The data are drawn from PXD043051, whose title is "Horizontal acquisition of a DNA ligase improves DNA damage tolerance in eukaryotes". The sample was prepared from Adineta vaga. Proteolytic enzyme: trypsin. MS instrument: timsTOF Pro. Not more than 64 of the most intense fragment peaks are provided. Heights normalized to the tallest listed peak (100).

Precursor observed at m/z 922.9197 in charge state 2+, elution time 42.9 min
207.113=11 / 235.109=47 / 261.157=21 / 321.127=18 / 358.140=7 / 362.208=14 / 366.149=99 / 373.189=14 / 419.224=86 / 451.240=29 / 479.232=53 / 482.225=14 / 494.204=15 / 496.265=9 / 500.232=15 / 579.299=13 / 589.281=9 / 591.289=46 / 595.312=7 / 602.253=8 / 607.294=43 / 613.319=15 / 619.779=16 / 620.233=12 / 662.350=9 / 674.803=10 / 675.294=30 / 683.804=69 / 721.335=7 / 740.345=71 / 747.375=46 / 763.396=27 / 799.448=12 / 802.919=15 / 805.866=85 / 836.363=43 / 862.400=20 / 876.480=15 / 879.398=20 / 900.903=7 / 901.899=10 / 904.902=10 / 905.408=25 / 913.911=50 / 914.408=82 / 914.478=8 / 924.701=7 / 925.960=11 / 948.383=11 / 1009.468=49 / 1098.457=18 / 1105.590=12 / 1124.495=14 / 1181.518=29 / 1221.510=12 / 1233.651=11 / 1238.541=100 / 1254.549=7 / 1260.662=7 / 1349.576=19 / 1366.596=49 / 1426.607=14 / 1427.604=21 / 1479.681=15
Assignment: SFMIQGGDFDRGDGTGGK
Estimated confidence: confident
Not ruled out: none close
Modified residues: none
Chemical formula: C77H117N23O28S
Calculated monoisotopic mass: 1843.8159 Da
Precursor error: +4.8 ppm
Matched intensity: 79%
Bonds covered: 14 of 17
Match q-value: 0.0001
Observed mass: 1843.825 Da
Ion assignments: [(207.113, "a_2"), (235.109, "b_2"), (261.157, "y_3"), (362.208, "y_4"), (366.149, "b_3"), (373.189, "int. MIQ"), (419.224, "y_5"), (451.240, "a_4"), (479.232, "b_4"), (579.299, "a_5"), (589.281, "b_5-H2O"), (607.294, "b_5"), (619.779, "y_13++"), (674.803, "y_14-H2O++"), (675.294, "y_14-NH3++"), (683.804, "y_14++"), (721.335, "b_7"), (740.345, "y_15++"), (747.375, "y_8"), (805.866, "y_16++"), (836.363, "b_8"), (862.400, "y_9"), (879.398, "y_17++"), (913.911, "precursor-H2O++"), (914.408, "precursor-NH3++"), (1009.468, "y_10"), (1098.457, "b_10"), (1124.495, "y_11"), (1181.518, "y_12"), (1221.510, "y_13-NH3"), (1238.541, "y_13"), (1254.549, "b_11"), (1349.576, "y_14-NH3"), (1366.596, "y_14"), (1426.607, "b_13"), (1427.604, "b_13 isotope"), (1479.681, "y_15")]